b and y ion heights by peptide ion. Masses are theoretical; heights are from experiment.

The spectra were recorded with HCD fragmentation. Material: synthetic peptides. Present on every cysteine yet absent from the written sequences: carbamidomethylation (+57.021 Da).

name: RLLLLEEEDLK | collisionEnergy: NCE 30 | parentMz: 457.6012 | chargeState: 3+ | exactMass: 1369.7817
| m/e | int | label |
| :--- | :--- | :--- |
| 147.113 | 160 | y1 |
| 260.197 | 290 | y2 |
| 270.192 | 40 | b2 |
| 375.224 | 80 | y3 |
| 383.277 | 360 | b3 |
| 496.361 | 999 | b4 |
| 504.266 | 110 | y4 |
| 609.445 | 270 | b5 |
| 633.309 | 270 | y5 |
| 738.487 | 50 | b6 |
| 762.352 | 370 | y6 |
| 875.436 | 90 | y7 |

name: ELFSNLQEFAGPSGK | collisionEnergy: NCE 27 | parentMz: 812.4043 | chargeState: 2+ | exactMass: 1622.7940
| m/e | int | label |
| :--- | :--- | :--- |
| 147.113 | 40 | y1 |
| 204.134 | 160 | y2 |
| 243.134 | 769 | b2 |
| 291.166 | 50 | y3 |
| 388.219 | 410 | y4 |
| 390.202 | 180 | b3 |
| 445.241 | 989 | y5 |
| 477.234 | 70 | b4 |
| 516.278 | 579 | y6 |
| 517.269 | 100 | y10++ |
| 591.277 | 90 | b5 |
| 617.807 | 50 | y12++ |
| 663.346 | 589 | y7 |
| 691.341 | 300 | y13++ |
| 704.361 | 150 | b6 |
| 747.883 | 30 | y14++ |
| 792.389 | 739 | y8 |
| 832.420 | 40 | b7 |
| 920.447 | 999 | y9 |
| 961.463 | 50 | b8 |
| 1033.531 | 509 | y10 |
| 1108.531 | 20 | b9 |
| 1147.574 | 420 | y11 |
| 1179.568 | 30 | b10 |
| 1234.606 | 689 | y12 |
| 1236.589 | 10 | b11 |
| 1381.675 | 280 | y13 |

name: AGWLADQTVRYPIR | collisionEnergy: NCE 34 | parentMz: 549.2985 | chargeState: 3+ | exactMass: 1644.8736
| m/e | int | label |
| :--- | :--- | :--- |
| 129.066 | 30 | b2 |
| 175.119 | 130 | y1 |
| 315.145 | 190 | b3 |
| 385.256 | 30 | y3 |
| 402.248 | 10 | y6++ |
| 428.229 | 20 | b4 |
| 452.772 | 20 | y7++ |
| 516.801 | 280 | y8++ |
| 548.319 | 30 | y4 |
| 574.315 | 200 | y9++ |
| 609.833 | 999 | y10++ |
| 666.375 | 889 | y11++ |
| 759.415 | 80 | y12++ |
| 787.926 | 110 | y13++ |

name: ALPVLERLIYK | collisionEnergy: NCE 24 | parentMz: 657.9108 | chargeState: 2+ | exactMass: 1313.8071
| m/e | int | label |
| :--- | :--- | :--- |
| 147.113 | 40 | y1 |
| 185.128 | 30 | b2 |
| 310.176 | 100 | y2 |
| 423.260 | 20 | y3 |
| 565.850 | 999 | y9++ |
| 622.392 | 30 | y10++ |
| 623.376 | 20 | b6 |
| 692.445 | 30 | y5 |
| 821.488 | 30 | y6 |
| 892.561 | 20 | b8 |
| 934.572 | 40 | y7 |
| 1005.646 | 130 | b9 |
| 1033.641 | 20 | y8 |
| 1130.693 | 120 | y9 |
| 1168.709 | 60 | b10 |

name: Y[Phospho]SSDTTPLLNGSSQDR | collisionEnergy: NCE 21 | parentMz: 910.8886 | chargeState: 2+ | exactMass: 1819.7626
| m/e | int | label |
| :--- | :--- | :--- |
| 290.146 | 20 | y2 |
| 331.069 | 50 | b2 |
| 418.204 | 20 | y3 |
| 505.237 | 60 | y4 |
| 533.128 | 50 | b4 |
| 543.781 | 30 | y10++ |
| 592.269 | 20 | y5 |
| 634.176 | 80 | b5 |
| 649.290 | 190 | y6 |
| 735.223 | 240 | b6 |
| 745.858 | 80 | y14++ |
| 763.333 | 330 | y7 |
| 876.417 | 180 | y8 |
| 945.360 | 50 | b8 |
| 989.501 | 20 | y9 |
| 1058.444 | 120 | b9 |
| 1086.554 | 999 | y10 |
| 1172.487 | 60 | b10 |
| 1187.601 | 130 | y11 |
| 1288.649 | 60 | y12 |

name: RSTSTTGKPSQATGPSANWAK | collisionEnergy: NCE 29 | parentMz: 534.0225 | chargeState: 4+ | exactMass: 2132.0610
| m/e | int | label |
| :--- | :--- | :--- |
| 147.113 | 120 | y1 |
| 218.150 | 80 | y2 |
| 317.661 | 20 | b6++ |
| 345.188 | 60 | b3 |
| 377.863 | 30 | b11+++ |
| 387.201 | 999 | y7++ |
| 401.542 | 30 | b12+++ |
| 404.229 | 90 | y3 |
| 415.711 | 350 | y8++ |
| 432.220 | 140 | b4 |
| 435.225 | 140 | b13+++ |
| 454.232 | 70 | b14+++ |
| 466.235 | 90 | y9++ |
| 502.262 | 120 | b10++ |
| 518.272 | 180 | y4 |
| 533.268 | 290 | b5 |
| 566.291 | 579 | b11++ |
| 589.309 | 280 | y5 |
| 601.810 | 649 | b12++ |
| 609.299 | 30 | y12++ |
| 634.315 | 260 | b6 |
| 639.313 | 30 | b19+++ |
| 652.334 | 290 | b13++ |
| 657.826 | 30 | y13++ |
| 676.341 | 669 | y6 |
| 680.844 | 290 | b14++ |
| 691.337 | 170 | b7 |
| 721.873 | 30 | y14++ |
| 750.384 | 30 | y15++ |
| 773.394 | 969 | y7 |
| 819.432 | 140 | b8 |
| 830.416 | 799 | y8 |
| 865.427 | 20 | b18++ |
| 931.463 | 180 | y9 |
| 1002.500 | 20 | y10 |
| 1003.517 | 50 | b10 |

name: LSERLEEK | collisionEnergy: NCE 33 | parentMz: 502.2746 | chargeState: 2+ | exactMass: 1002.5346
| m/e | int | label |
| :--- | :--- | :--- |
| 147.113 | 120 | y1 |
| 201.123 | 529 | b2 |
| 276.155 | 30 | y2 |
| 330.166 | 30 | b3 |
| 402.217 | 789 | y6++ |
| 445.733 | 999 | y7++ |
| 728.394 | 30 | b6 |
| 803.426 | 789 | y6 |
| 857.436 | 50 | b7 |
| 890.458 | 929 | y7 |

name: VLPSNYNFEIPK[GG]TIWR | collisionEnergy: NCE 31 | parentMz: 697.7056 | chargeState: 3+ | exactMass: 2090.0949
| m/e | int | label |
| :--- | :--- | :--- |
| 175.119 | 50 | y1 |
| 213.160 | 190 | b2 |
| 361.198 | 60 | y2 |
| 457.764 | 999 | y6++ |
| 474.282 | 40 | y3 |
| 514.306 | 80 | y7++ |
| 575.330 | 120 | y4 |
| 790.915 | 10 | y11++ |
| 817.468 | 60 | y5 |
| 847.936 | 10 | y12++ |
| 891.452 | 10 | y13++ |
| 914.521 | 889 | y6 |
| 939.979 | 210 | y14++ |
| 1027.605 | 120 | y7 |
| 1156.647 | 90 | y8 |
| 1303.716 | 50 | y9 |
| 1417.759 | 40 | y10 |

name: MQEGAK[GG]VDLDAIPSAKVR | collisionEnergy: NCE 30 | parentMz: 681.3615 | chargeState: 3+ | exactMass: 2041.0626
| m/e | int | label |
| :--- | :--- | :--- |
| 175.119 | 40 | y1 |
| 260.106 | 150 | b2 |
| 329.206 | 280 | y6++ |
| 385.748 | 20 | y7++ |
| 389.149 | 40 | b3 |
| 402.282 | 10 | y3 |
| 473.319 | 30 | y4 |
| 487.224 | 10 | b8++ |
| 517.208 | 20 | b5 |
| 560.352 | 80 | y5 |
| 601.280 | 30 | b10++ |
| 636.798 | 20 | b11++ |
| 657.404 | 999 | y6 |
| 759.345 | 20 | b6 |
| 763.438 | 40 | y13++ |
| 770.488 | 60 | y7 |
| 827.468 | 60 | y15++ |
| 841.525 | 70 | y8 |
| 858.414 | 20 | b7 |
| 891.989 | 80 | y16++ |
| 934.483 | 10 | b17++ |
| 956.552 | 70 | y9 |
| 973.441 | 20 | b8 |
| 1069.636 | 30 | y10 |
| 1184.663 | 60 | y11 |
| 1272.589 | 60 | b11 |
| 1283.732 | 20 | y12 |
| 1385.673 | 10 | b12 |

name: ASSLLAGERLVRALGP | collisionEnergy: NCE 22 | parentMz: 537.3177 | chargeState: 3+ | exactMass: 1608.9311
| m/e | int | label |
| :--- | :--- | :--- |
| 116.071 | 10 | y1 |
| 159.076 | 280 | b2 |
| 173.092 | 30 | y2 |
| 246.108 | 30 | b3 |
| 359.193 | 80 | b4 |
| 441.288 | 10 | y8++ |
| 443.243 | 20 | b9++ |
| 472.277 | 80 | b5 |
| 505.809 | 20 | y9++ |
| 534.320 | 390 | y10++ |
| 543.314 | 40 | b6 |
| 569.838 | 789 | y11++ |
| 612.383 | 20 | y6 |
| 626.380 | 929 | y12++ |
| 682.922 | 270 | y13++ |
| 719.430 | 30 | b14++ |
| 726.438 | 999 | y14++ |
| 747.941 | 20 | b15++ |
| 769.954 | 180 | y15++ |

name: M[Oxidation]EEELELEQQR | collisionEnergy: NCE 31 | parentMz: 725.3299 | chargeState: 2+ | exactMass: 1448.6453
| m/e | int | label |
| :--- | :--- | :--- |
| 175.119 | 150 | y1 |
| 277.085 | 509 | b2 |
| 303.178 | 140 | y2 |
| 406.128 | 490 | b3 |
| 431.236 | 310 | y3 |
| 535.170 | 280 | b4 |
| 560.279 | 549 | y4 |
| 648.255 | 80 | b5 |
| 673.363 | 729 | y5 |
| 777.297 | 60 | b6 |
| 802.405 | 999 | y6 |
| 890.381 | 10 | b7 |
| 915.489 | 739 | y7 |
| 1044.532 | 709 | y8 |
| 1173.575 | 669 | y9 |
| 1302.617 | 130 | y10 |

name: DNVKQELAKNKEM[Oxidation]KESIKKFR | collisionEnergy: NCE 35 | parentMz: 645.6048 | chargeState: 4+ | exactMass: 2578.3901
| m/e | int | label |
| :--- | :--- | :--- |
| 175.119 | 729 | y1 |
| 230.077 | 999 | b2 |
| 289.692 | 50 | y4++ |
| 322.187 | 130 | y2 |
| 329.146 | 120 | b3 |
| 346.234 | 30 | y5++ |
| 357.674 | 30 | b6++ |
| 389.750 | 160 | y6++ |
| 450.282 | 300 | y3 |
| 454.272 | 50 | y7++ |
| 480.606 | 20 | y11+++ |
| 518.319 | 50 | y8++ |
| 518.620 | 50 | y12+++ |
| 558.294 | 20 | b14+++ |
| 561.319 | 50 | y13+++ |
| 570.804 | 20 | b10++ |
| 578.377 | 350 | y4 |
| 584.998 | 50 | y14+++ |
| 585.299 | 80 | b5 |
| 591.837 | 50 | y9++ |
| 622.693 | 60 | y15+++ |
| 634.852 | 30 | b11++ |
| 656.358 | 80 | y10++ |
| 691.461 | 90 | y5 |
| 699.373 | 40 | b12++ |
| 708.393 | 90 | y17+++ |
| 714.342 | 140 | b6 |
| 720.406 | 100 | y11++ |
| 751.091 | 140 | y18+++ |
| 777.427 | 130 | y12++ |
| 778.493 | 230 | y6 |
| 784.114 | 30 | y19+++ |
| 827.426 | 50 | b7 |
| 841.475 | 50 | y13++ |
| 876.993 | 60 | y14++ |
| 898.463 | 40 | b8 |
| 907.536 | 100 | y7 |
| 933.535 | 30 | y15++ |
| 1035.631 | 40 | y8 |

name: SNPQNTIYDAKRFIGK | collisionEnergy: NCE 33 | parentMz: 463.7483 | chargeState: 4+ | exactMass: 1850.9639
| m/e | int | label |
| :--- | :--- | :--- |
| 147.113 | 719 | y1 |
| 202.082 | 450 | b2 |
| 204.134 | 320 | y2 |
| 273.845 | 50 | y7+++ |
| 299.135 | 60 | b3 |
| 317.218 | 40 | y3 |
| 366.542 | 50 | y9+++ |
| 374.745 | 70 | y6++ |
| 404.236 | 40 | y10+++ |
| 410.264 | 539 | y7++ |
| 464.287 | 490 | y4 |
| 467.777 | 300 | y8++ |
| 549.309 | 999 | y9++ |
| 550.970 | 370 | y14+++ |
| 605.851 | 270 | y10++ |
| 620.388 | 90 | y5 |
| 642.284 | 60 | b6 |
| 656.375 | 160 | y11++ |
| 713.396 | 280 | y12++ |
| 748.483 | 80 | y6 |
| 777.425 | 130 | y13++ |
| 819.520 | 140 | y7 |
| 934.547 | 110 | y8 |
| 1097.610 | 150 | y9 |

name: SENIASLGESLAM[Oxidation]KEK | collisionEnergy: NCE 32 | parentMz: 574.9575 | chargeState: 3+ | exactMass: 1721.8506
| m/e | int | label |
| :--- | :--- | :--- |
| 147.113 | 80 | y1 |
| 217.082 | 689 | b2 |
| 276.155 | 50 | y2 |
| 331.125 | 390 | b3 |
| 404.250 | 60 | y3 |
| 411.723 | 40 | y7++ |
| 444.209 | 70 | b4 |
| 476.244 | 20 | y8++ |
| 504.755 | 210 | y9++ |
| 515.246 | 10 | b5 |
| 551.286 | 90 | y4 |
| 561.297 | 230 | y10++ |
| 602.278 | 10 | b6 |
| 604.813 | 430 | y11++ |
| 622.323 | 190 | y5 |
| 640.332 | 999 | y12++ |
| 696.874 | 190 | y13++ |
| 735.407 | 80 | y6 |
| 753.895 | 410 | y14++ |
| 818.417 | 30 | y15++ |
| 822.439 | 200 | y7 |
| 951.482 | 90 | y8 |
| 1008.503 | 390 | y9 |
| 1121.587 | 70 | y10 |
| 1208.619 | 130 | y11 |
| 1279.656 | 120 | y12 |